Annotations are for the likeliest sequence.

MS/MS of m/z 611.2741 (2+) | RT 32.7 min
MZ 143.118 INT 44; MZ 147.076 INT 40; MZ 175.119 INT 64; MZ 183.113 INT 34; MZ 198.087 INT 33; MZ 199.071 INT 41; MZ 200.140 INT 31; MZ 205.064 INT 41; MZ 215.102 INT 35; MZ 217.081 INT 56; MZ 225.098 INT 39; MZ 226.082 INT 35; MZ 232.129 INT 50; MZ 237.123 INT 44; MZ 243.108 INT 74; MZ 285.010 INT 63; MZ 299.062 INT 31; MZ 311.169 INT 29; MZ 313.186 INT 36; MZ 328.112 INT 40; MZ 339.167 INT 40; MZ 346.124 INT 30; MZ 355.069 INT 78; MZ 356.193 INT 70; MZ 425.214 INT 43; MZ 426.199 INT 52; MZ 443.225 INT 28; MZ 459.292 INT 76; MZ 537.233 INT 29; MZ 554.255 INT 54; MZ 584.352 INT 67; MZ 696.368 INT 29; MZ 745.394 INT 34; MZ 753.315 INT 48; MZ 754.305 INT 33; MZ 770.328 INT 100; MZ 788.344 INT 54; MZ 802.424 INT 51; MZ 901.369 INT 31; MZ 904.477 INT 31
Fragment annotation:
y2 +VN 232.129
b2 +QN 243.108
b3 +L 356.193
b4 +S 443.225
b7 +EES 788.344
y2-NH3 215.102
b2-H2O 225.098
b2-NH3 226.082
b3-NH3 339.167
b4-H2O 425.214
b4-NH3 426.199
b5-H2O 554.255
b7-H2O 770.328
b8-H2O 901.369
int. SEE-H2O 328.112
int. SEE 346.124
Peptide call: QNLSEESMAVN
Assignment confidence: 0.99
Lower-ranked matches: -
Formula: C48H80N14O21S; Theoretical neutral mass: 1220.5343 Da; Precursor error: -0.5 ppm; Explained intensity: 42%; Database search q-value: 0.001; Source protein: 60S ribosomal protein L13 (MMYC01_210216, A0A175VQB2); Species: Madurella mycetomatis; Neutral mass: 1220.534 Da

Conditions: This sample is of Madurella mycetomatis origin. Conditions of this sample: strain: MM55; material: mycelia; treatment: iron limitation; time: 7 days; medium: iron-deplete yeast nitrogen base with glucose and glutamine, pH 6.5; extract: SDS lysate, FASP tryptic digest. For digestion, trypsin was used. Tandem mass spectra were obtained on Q Exactive by means of HCD fragmentation.